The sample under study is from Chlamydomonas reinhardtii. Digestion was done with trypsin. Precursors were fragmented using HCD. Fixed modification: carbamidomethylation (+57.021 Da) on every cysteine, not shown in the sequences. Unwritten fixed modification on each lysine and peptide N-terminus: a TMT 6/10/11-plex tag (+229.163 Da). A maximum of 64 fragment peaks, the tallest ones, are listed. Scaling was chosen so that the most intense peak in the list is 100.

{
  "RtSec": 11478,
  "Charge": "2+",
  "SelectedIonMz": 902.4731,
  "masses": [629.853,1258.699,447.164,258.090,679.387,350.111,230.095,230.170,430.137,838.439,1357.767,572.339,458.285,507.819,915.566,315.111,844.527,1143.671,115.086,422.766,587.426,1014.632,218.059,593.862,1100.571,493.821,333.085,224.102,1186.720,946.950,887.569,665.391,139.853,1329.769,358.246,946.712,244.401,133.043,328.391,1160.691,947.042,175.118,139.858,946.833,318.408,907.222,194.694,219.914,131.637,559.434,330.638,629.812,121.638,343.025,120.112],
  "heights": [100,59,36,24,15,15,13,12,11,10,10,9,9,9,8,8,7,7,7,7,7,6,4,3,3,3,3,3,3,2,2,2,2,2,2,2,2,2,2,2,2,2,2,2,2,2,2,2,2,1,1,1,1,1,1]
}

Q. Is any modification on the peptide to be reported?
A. No.

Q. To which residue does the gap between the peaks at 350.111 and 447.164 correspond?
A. For a gap of 97.053, the match is proline (P), with residue mass 97.053.

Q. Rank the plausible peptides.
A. KQEAVEDVPCGN [0.99]

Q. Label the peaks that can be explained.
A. 133.043 = immonium C(cam), 218.059 = CG internal, 230.095 = PC-CO internal, 230.170 = intact tag, 258.090 = PC internal, 315.111 = PCG internal, 333.085 = y3-NH3, 350.111 = y3, 430.137 = y4-NH3, 447.164 = y4, 559.434 = a1, 572.339 = b6 2+, 587.426 = b1, 629.853 = b7 2+, 679.387 = b8 2+, 844.527 = b3, 887.569 = a4, 915.566 = b4, 1014.632 = b5, 1143.671 = b6, 1258.699 = b7, 1329.769 = a8, 1357.767 = b8

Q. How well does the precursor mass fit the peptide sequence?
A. The calculated value is m/z 902.4692, and the resulting error is +4.3 ppm.